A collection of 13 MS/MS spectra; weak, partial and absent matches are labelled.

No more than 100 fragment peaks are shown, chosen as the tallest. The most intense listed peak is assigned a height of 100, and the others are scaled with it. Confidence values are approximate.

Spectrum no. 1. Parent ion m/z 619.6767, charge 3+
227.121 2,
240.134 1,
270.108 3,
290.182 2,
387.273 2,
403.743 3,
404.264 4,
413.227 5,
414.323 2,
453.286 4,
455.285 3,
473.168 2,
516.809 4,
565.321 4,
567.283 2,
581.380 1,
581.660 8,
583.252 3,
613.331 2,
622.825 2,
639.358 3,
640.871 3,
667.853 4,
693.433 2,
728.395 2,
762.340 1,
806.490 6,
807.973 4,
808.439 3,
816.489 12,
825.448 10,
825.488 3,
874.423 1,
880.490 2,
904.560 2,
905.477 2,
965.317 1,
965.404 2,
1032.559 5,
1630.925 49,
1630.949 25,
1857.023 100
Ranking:
- PEPQKPQVKPPEDIVR (medium, 80%)
Annotated peaks: 387.273 y(3) +IVR | 728.395 y(6) +PED | 825.448 y(7) +P | 413.227 y(7)++ | 639.358 y(11)++ | 1630.925 y(14) +PQK | 880.490 y(15)++ +E | 565.321 b(10)++ | 613.331 y(5)-H2O | 1857.023 precursor | 453.286 int KPQV

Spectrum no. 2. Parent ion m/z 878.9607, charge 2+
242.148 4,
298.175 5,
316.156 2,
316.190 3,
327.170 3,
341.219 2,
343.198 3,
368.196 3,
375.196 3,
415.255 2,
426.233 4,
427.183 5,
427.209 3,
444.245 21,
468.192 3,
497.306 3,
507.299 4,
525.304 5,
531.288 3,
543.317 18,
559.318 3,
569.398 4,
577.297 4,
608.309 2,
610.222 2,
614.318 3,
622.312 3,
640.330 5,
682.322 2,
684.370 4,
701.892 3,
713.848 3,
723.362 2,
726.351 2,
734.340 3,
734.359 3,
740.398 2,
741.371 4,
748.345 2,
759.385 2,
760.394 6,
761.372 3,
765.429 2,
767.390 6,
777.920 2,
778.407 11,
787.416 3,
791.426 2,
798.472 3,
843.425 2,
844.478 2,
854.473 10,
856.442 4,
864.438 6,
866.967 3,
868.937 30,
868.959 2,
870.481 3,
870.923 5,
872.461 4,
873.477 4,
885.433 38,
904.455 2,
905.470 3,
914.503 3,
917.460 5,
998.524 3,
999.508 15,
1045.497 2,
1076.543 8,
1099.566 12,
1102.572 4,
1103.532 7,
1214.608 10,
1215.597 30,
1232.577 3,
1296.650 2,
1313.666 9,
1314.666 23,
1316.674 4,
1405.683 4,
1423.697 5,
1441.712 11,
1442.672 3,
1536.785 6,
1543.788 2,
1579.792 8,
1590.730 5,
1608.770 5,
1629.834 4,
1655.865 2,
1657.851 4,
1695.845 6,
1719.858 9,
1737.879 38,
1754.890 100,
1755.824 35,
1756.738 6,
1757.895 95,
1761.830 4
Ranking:
- TTLQVDTLNT(-h2o)ELAAER (low, 60%)
- TTLQVDTLNTE(-h2o)LAAER (very low, 30%)
Same sequence; the site is what is uncertain.
Annotated peaks for the leading candidate: 375.196 y(3) +AER | 559.318 y(5) +LA | 885.433 y(8) +NT(-h2o)E | 998.524 y(9) +L | 1099.566 y(10) +T | 1214.608 y(11) +D | 1313.666 y(12) +V | 1441.712 y(13) +Q | 777.920 y(14)++ +L | 1655.865 y(15) +T | 316.190 b(3) +TTL | 444.245 b(4) +Q | 543.317 b(5) +V | 759.385 b(7) +DT | 872.461 b(8) +L | 1296.650 y(12)-NH3 | 1423.697 y(13)-H2O | 1536.785 y(14)-H2O | 298.175 b(3)-H2O | 426.233 b(4)-H2O | 525.304 b(5)-H2O | 640.330 b(6)-H2O | 741.371 b(7)-H2O | 854.473 b(8)-H2O | 844.478 a(8) | 341.219 int LQV | 343.198 int TLQ

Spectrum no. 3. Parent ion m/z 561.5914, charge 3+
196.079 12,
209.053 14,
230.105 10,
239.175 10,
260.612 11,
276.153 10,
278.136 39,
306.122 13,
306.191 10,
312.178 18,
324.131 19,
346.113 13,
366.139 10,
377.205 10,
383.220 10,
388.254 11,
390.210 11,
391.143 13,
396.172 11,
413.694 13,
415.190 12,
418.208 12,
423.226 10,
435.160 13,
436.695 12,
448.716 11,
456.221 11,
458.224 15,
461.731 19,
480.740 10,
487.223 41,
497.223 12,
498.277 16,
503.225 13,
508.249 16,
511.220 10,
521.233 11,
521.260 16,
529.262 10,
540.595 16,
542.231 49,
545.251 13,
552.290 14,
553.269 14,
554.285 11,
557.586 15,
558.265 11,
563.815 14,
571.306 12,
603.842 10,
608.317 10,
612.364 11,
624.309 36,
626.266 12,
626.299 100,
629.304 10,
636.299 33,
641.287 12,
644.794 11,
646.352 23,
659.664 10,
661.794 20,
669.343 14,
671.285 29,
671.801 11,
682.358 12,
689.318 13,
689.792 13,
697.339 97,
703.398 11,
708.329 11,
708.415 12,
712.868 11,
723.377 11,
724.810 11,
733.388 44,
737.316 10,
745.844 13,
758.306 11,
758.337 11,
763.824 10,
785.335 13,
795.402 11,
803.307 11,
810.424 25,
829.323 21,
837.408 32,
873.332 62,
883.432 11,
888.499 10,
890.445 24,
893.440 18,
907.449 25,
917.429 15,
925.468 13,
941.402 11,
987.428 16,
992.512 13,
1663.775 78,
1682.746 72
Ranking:
- (cam)-HEAFESDLAAHQDR (very low, 30%)
- H(cam)EAFESDLAAHQDR (very low, 30%)
- HE(cam)AFESDLAAHQDR (very low, 10%)
Same sequence; the site is what is uncertain.
Annotated peaks for the leading candidate: 418.208 y(3) +QDR | 278.136 y(4)++ +H | 626.299 y(5) +A | 697.339 y(6) +A | 810.424 y(7) +L | 644.794 y(11)++ | 324.131 b(2) +(cam)-HE | 542.231 b(4) +AF | 671.285 b(5) +E | 758.306 b(6) +S | 873.332 b(7) +D | 907.449 y(8)-H2O | 671.801 y(12)-NH3++ | 306.122 b(2)-H2O | 1682.746 precursor

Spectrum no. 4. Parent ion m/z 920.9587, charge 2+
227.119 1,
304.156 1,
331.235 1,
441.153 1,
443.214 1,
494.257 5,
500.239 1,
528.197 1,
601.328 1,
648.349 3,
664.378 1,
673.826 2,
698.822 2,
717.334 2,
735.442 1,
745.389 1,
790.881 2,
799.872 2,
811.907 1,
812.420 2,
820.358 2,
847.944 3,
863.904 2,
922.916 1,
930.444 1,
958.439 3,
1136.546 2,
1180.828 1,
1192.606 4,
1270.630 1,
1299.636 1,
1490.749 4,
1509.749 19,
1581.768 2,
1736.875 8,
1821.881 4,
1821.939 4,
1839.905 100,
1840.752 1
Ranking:
- LQEEASYHAFGIFAEK at M+1 (medium, 75%)
Annotated peaks: 494.257 y(4) | 664.378 y(6) +GI | 799.872 y(14)++ | 863.904 y(15)++ +Q | 500.239 b(4) | 958.439 b(8) | 673.826 b(12)++ | 790.881 y(14)-H2O++ | 1839.905 precursor

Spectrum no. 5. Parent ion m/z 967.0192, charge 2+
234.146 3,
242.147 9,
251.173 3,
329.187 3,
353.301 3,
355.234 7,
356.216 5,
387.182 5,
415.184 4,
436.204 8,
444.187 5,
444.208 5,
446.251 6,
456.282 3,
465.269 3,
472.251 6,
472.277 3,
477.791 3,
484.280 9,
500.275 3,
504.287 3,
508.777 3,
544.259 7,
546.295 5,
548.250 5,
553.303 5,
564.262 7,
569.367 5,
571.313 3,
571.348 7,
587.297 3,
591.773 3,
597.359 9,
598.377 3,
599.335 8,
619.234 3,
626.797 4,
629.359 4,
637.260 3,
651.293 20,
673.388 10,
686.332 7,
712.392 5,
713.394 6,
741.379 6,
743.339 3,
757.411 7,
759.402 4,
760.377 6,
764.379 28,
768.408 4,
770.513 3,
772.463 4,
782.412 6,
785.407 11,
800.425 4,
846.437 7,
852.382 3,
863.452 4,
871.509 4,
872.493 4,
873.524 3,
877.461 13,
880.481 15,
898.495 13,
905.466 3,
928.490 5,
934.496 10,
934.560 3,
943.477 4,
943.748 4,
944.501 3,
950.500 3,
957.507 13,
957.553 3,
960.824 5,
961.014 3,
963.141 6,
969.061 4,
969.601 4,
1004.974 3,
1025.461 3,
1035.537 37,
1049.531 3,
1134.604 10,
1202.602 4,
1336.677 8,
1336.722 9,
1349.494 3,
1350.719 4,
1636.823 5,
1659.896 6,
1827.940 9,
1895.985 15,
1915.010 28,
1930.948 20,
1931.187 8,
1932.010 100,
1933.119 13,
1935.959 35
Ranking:
- LQVE(me)LDSVTGLLSQSDSK (low, 45%)
Annotated peaks: 234.146 y(2) +SK | 436.204 y(4) +SD | 564.262 y(5) +Q | 651.293 y(6) +S | 764.379 y(7) +L | 877.461 y(8) +L | 934.496 y(9) +G | 1035.537 y(10) +T | 1134.604 y(11) +V | 1336.677 y(13) +DS | 846.437 y(16)++ +VE(me)L | 242.147 b(2) +LQ | 484.280 b(4) +VE(me) | 597.359 b(5) +L | 712.392 b(6) +D | 898.495 b(8) +SV | 880.481 b(8)-H2O | 456.282 a(4) | 569.367 a(5) | 356.216 int VE(me)L

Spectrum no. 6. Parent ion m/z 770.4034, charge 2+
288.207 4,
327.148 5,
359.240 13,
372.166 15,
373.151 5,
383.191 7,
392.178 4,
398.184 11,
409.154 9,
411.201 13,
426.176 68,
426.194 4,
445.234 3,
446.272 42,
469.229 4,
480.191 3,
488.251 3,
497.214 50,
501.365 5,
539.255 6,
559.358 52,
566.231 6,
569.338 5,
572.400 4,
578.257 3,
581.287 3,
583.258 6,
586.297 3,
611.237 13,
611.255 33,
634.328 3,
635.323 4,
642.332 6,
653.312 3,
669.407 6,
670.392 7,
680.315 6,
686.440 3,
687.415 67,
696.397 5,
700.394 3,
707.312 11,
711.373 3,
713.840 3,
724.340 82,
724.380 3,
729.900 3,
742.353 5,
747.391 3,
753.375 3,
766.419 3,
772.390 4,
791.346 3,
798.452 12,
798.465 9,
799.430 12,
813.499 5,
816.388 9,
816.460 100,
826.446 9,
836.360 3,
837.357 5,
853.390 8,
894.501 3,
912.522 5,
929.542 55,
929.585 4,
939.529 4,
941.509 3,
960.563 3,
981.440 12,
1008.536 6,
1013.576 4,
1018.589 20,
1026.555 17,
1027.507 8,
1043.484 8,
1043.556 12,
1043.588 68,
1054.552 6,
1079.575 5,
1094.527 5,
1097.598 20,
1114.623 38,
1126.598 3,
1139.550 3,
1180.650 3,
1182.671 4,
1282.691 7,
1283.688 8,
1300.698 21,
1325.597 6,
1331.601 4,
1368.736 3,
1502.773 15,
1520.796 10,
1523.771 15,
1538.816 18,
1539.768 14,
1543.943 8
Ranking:
- (pyro)-EQWANLEQLSAIR (medium, 75%)
Annotated peaks: 288.207 y(2) +IR | 359.240 y(3) +A | 446.272 y(4) +S | 559.358 y(5) +L | 687.415 y(6) +Q | 816.460 y(7) +E | 929.542 y(8) +L | 1043.588 y(9) +N | 1114.623 y(10) +A | 1300.698 y(11) +W | 426.176 b(3) +(pyro)-EQW | 497.214 b(4) +A | 611.255 b(5) +N | 724.340 b(6) +L | 853.390 b(7) +E | 981.440 b(8) +Q | 1094.527 b(9) +L | 669.407 y(6)-H2O | 670.392 y(6)-NH3 | 798.452 y(7)-H2O | 799.430 y(7)-NH3 | 912.522 y(8)-NH3 | 1026.555 y(9)-NH3 | 1097.598 y(10)-NH3 | 1282.691 y(11)-H2O | 1283.688 y(11)-NH3 | 642.332 y(11)-NH3++ | 409.154 b(3)-NH3 | 480.191 b(4)-NH3 | 707.312 b(6)-NH3 | 836.360 b(7)-NH3 | 398.184 a(3) | 372.166 int WAN

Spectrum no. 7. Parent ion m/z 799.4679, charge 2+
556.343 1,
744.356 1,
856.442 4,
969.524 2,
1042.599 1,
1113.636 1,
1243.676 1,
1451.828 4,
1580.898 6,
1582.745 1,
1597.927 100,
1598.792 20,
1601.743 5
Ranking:
- KKVEAQLQE(cam)LQVK (very low, 35%)
Annotated peaks: 1042.599 y(8) | 1113.636 y(9) +A | 556.343 b(5) | 1451.828 b(12) | 1597.927 precursor

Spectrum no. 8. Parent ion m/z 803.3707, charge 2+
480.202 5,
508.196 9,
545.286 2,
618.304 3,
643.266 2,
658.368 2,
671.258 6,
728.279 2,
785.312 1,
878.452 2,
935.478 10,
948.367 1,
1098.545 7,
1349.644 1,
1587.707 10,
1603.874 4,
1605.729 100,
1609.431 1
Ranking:
- C(pyrocam)INHYGGYLC(cam)LPR (medium, 75%)
Annotated peaks: 545.286 y(4) | 658.368 y(5) +L | 878.452 y(7) +GY | 935.478 y(8) +G | 1098.545 y(9) +Y | 618.304 y(10)++ +H | 1349.644 y(11) +N | 508.196 b(4) | 671.258 b(5) +Y | 728.279 b(6) +G | 785.312 b(7) +G | 948.367 b(8) +Y | 480.202 a(4) | 643.266 a(5) | 1605.729 precursor

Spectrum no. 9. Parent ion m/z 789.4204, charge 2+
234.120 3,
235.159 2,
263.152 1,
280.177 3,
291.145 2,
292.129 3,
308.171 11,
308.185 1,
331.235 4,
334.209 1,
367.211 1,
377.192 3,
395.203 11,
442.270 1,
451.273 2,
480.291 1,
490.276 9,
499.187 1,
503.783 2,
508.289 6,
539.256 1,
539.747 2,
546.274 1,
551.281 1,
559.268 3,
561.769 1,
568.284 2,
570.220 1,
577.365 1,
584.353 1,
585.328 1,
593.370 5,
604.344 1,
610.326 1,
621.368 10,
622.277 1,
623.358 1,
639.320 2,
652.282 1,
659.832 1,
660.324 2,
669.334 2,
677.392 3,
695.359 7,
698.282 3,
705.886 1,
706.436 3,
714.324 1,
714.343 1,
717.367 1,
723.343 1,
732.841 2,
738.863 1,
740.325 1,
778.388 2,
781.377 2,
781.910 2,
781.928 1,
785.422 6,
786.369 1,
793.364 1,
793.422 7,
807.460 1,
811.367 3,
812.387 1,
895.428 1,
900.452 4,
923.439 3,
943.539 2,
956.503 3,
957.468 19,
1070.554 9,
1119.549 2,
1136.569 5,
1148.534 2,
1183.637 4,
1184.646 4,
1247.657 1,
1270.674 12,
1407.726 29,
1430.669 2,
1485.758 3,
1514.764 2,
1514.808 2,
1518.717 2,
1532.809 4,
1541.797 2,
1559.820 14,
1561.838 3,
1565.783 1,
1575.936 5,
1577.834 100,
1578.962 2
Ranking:
- (cam)-LHSLLGDYYQAIK (medium, 80%)
- LH(cam)SLLGDYYQAIK (very low, 5%)
Same sequence; the site is what is uncertain.
Annotated peaks for the leading candidate: 331.235 y(3) +AIK | 785.422 y(6) +YYQ | 900.452 y(7) +D | 957.468 y(8) +G | 1070.554 y(9) +L | 1183.637 y(10) +L | 1270.674 y(11) +S | 1407.726 y(12) +H | 308.171 b(2) +(cam)-LH | 395.203 b(3) +S | 508.289 b(4) +L | 621.368 b(5) +L | 793.422 b(7) +GD | 1119.549 b(9) +YY | 659.832 b(11)++ +QA | 442.270 y(4)-NH3 | 695.359 y(12)-H2O++ | 377.192 b(3)-H2O | 490.276 b(4)-H2O | 551.281 b(9)-H2O++ | 280.177 a(2) | 367.211 a(3) | 480.291 a(4) | 1577.834 precursor | 292.129 int YQ | 499.187 int GDYY | 570.220 int DYYQ | 1184.646 y(10) isotope

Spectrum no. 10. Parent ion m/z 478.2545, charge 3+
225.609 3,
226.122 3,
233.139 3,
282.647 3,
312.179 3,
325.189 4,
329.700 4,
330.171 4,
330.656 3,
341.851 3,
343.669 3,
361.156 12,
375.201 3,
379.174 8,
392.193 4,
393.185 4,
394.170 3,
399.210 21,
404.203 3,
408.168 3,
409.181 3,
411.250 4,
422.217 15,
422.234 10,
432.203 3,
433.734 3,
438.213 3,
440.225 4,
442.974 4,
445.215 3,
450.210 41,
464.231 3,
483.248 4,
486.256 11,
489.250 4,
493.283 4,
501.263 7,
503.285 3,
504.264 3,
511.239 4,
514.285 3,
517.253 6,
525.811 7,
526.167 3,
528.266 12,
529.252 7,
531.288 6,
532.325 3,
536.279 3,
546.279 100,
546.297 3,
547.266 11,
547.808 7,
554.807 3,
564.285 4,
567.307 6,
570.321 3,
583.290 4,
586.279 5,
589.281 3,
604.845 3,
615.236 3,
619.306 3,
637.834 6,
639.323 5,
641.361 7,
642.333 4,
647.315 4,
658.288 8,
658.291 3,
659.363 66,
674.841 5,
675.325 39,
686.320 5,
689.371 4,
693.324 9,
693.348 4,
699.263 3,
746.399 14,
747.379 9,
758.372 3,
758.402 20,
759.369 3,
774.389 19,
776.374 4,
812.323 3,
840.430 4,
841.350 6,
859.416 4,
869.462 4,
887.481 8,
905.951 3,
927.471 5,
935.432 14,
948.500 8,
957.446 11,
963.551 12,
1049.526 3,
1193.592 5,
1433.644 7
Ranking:
- ASHT(-h2o)APQVLFSHR (medium, 70%)
- AS(-h2o)HTAPQVLFSHR (very low, 15%)
Same sequence; the site is what is uncertain.
Annotated peaks for the leading candidate: 312.179 y(2) +HR | 399.210 y(3) +S | 546.279 y(4) +F | 659.363 y(5) +L | 637.834 y(11)++ | 379.174 b(4) | 450.210 b(5) +A | 225.609 b(5)++ | 547.266 b(6) +P | 675.325 b(7) +Q | 774.389 b(8) +V | 887.481 b(9) +L | 528.266 y(4)-H2O | 641.361 y(5)-H2O | 642.333 y(5)-NH3 | 361.156 b(4)-H2O | 432.203 b(5)-H2O | 529.252 b(6)-H2O | 658.291 b(7)-NH3 | 869.462 b(9)-H2O | 422.217 a(5) | 746.399 a(8) | 325.189 int PQV

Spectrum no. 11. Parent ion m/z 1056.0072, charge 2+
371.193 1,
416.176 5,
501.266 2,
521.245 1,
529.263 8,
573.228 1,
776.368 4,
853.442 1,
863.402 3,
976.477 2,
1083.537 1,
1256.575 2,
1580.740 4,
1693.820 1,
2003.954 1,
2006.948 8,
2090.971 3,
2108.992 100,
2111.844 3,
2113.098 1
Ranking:
- SAQELPQVETYSPSAC(cam)SVR at M+2 (fairly high, 90%)
Molecular formula: C88H141N25O33S
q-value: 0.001
Annotated peaks: 521.245 y(4) | 776.368 y(7) +PSA | 863.402 y(8) +S | 1256.575 y(11) +ETY | 1580.740 y(14) +PQV | 1693.820 y(15) +L | 416.176 b(4) | 529.263 b(5) +L | 853.442 b(8) +PQV | 1083.537 b(10) +ET | 2003.954 y(18)-H2O | 501.266 a(5) | 2108.992 precursor | 371.193 int QEL

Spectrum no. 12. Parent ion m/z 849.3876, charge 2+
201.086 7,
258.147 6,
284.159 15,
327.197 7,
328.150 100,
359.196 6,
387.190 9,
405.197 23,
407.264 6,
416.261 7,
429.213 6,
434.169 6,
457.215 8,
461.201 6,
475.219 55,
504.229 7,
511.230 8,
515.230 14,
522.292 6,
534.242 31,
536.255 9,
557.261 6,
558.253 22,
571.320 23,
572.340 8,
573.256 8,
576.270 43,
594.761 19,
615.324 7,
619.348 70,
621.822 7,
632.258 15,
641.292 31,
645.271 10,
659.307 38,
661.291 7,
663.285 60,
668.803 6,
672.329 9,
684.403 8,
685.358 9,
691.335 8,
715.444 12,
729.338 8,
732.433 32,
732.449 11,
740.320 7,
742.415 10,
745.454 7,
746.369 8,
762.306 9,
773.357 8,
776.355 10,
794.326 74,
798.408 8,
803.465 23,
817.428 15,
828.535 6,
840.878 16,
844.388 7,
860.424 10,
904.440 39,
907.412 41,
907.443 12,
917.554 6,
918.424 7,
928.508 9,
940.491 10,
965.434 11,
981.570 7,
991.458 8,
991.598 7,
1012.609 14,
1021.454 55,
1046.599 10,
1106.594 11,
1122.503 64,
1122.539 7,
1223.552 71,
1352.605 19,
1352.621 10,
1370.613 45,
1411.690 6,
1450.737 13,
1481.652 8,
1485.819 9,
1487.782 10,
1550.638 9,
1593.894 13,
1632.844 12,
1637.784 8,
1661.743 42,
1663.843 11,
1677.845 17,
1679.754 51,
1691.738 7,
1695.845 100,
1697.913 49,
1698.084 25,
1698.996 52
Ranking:
- (fo)-VAEFTTNLMEEEEK (fairly high, 90%)
Molecular formula: C72H112N16O29S
Precursor mass error: +6.2 ppm
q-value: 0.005
Annotated peaks: 405.197 y(3) +EEK | 534.242 y(4) +E | 663.285 y(5) +E | 794.326 y(6) +M | 907.412 y(7) +L | 1021.454 y(8) +N | 511.230 y(8)++ | 1122.503 y(9) +T | 1223.552 y(10) +T | 1370.613 y(11) +F | 328.150 b(3) +(fo)-VAE | 475.219 b(4) +F | 576.270 b(5) +T | 904.440 b(8) +TNL | 258.147 y(2)-H2O | 387.190 y(3)-H2O | 645.271 y(5)-H2O | 1352.605 y(11)-H2O | 1481.652 y(12)-H2O | 457.215 b(4)-H2O | 558.253 b(5)-H2O | 659.307 b(6)-H2O | 773.357 b(7)-H2O | 840.878 precursor-NH3++ | 201.086 int AE

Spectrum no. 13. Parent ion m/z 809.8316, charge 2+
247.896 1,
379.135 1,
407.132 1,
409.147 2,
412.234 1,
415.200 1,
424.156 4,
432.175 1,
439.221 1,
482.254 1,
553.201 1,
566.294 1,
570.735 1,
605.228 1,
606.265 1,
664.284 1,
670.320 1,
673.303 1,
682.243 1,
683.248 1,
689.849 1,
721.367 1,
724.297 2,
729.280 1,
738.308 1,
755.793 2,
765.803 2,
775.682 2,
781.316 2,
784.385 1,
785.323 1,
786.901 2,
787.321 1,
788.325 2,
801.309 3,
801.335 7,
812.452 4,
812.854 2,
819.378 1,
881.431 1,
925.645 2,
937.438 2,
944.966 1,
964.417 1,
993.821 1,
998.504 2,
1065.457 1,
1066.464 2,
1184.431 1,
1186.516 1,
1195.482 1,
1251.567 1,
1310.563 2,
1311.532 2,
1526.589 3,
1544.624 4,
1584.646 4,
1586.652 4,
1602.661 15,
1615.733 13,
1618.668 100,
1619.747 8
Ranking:
- (cam)-NHDEESLEC(cam)LC(cam)R (very low, 20%)
- NH(cam)DEESLEC(cam)LC(cam)R (very low, 15%)
Same sequence; the site is what is uncertain.
Annotated peaks for the leading candidate: 937.438 y(7) | 1066.464 y(8) +E | 724.297 y(11)++ +HDE | 424.156 b(3) +(cam)-NHD | 553.201 b(4) +E | 682.243 b(5) +E | 407.132 b(3)-NH3 | 801.309 precursor-NH3++

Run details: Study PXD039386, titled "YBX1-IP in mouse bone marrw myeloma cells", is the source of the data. Taxon: Mus musculus. Proteins interacting with YBX1 were immunoprecipitated from total lysate of mouse bone marrow myeloma cells using a YBX1 antibody and identified by mass spectrometry. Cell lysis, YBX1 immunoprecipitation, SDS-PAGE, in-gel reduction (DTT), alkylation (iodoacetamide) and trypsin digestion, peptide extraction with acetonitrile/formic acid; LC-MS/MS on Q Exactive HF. The sample: material: bone marrow myeloma cells; treatment: immunoprecipitation with anti-YBX1 antibody; extract: YBX1 immunoprecipitate, in-gel trypsin digest. Enzyme used for proteolysis: trypsin. Note that the data were acquired on Q Exactive HF with CID fragmentation.